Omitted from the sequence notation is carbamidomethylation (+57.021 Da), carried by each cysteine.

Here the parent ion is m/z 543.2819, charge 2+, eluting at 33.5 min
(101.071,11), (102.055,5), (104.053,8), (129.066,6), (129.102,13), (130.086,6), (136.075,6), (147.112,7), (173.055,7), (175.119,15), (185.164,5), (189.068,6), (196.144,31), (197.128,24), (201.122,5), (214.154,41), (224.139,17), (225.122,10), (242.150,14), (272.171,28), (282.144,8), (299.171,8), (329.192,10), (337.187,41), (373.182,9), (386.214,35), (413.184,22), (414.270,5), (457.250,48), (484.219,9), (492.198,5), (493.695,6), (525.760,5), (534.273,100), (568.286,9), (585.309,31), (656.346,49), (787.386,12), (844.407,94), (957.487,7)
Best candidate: QLGMAQAGPGR [confident]
Molecular formula: C44H76N16O14S | Calculated mass: 1084.5448 Da | Backbone bonds with an ion: 9 of 10 | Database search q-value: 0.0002 | Residues the ladder does not order: P9-G10
Peak assignments: 175.119 y_1; 329.192 y_3; 386.214 y_4; 457.250 y_5; 585.309 y_6; 656.346 y_7; 787.386 y_8; 844.407 y_9; 957.487 y_10; 242.150 b_2; 299.171 b_3; 568.286 y_6-NH3; 224.139 b_2-H2O; 225.122 b_2-NH3; 282.144 b_3-NH3; 413.184 b_4-NH3; 484.219 b_5-NH3; 101.071 a_1; 214.154 a_2; 534.273 precursor-H2O++; 129.066 internal AG; 189.068 internal GM; 104.053 imm(M)

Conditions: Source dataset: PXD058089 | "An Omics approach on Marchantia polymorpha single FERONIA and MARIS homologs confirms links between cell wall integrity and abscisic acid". The analysed material came from Marchantia polymorpha. Experimental condition: run type: fraction series; material: thallus with rhizoids; pooled conditions: Tak-1, Tak-2, Mpfer-1, Mpmri-1; extract: strong cation exchange fractionation; fraction: SCX fraction 6. Protein cleavage by trypsin. For these measurements the instrument was Q Exactive Plus and fragmentation was done by HCD.